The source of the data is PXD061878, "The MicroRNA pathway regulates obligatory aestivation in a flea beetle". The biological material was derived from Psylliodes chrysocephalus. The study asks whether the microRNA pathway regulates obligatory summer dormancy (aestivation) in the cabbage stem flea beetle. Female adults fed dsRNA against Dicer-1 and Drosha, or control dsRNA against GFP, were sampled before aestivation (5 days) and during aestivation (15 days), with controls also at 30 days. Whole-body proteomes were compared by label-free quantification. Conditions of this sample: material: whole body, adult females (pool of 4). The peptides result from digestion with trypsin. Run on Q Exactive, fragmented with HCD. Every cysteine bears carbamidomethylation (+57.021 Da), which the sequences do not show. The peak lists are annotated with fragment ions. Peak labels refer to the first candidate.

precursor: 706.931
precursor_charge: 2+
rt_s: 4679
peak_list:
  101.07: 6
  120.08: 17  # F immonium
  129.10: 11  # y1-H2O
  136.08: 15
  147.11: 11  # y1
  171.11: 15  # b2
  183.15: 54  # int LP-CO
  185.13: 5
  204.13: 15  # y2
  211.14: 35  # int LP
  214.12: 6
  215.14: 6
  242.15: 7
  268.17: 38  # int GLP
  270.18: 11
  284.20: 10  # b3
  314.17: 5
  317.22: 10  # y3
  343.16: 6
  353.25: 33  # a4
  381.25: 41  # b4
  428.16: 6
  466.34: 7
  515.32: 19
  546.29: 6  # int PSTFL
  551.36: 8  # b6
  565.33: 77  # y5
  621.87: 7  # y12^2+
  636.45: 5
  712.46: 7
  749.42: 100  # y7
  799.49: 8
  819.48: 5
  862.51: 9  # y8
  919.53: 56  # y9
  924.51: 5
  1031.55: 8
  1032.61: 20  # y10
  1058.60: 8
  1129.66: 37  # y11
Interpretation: LGLPLGLPSTFLGK
Probability correct: 0.99
Share of listed intensity explained: 81%
Backbone bonds with an ion: 10 of 13
Protein: Arrestin C-terminal-like domain-containing protein (PSYICH_LOCUS4641, A0A9P0GBM5)
Species: Psylliodes chrysocephalus
Observed mass: 1411.847 Da
Residues the ladder does not order: L1-G2, P8-S9, T10-F11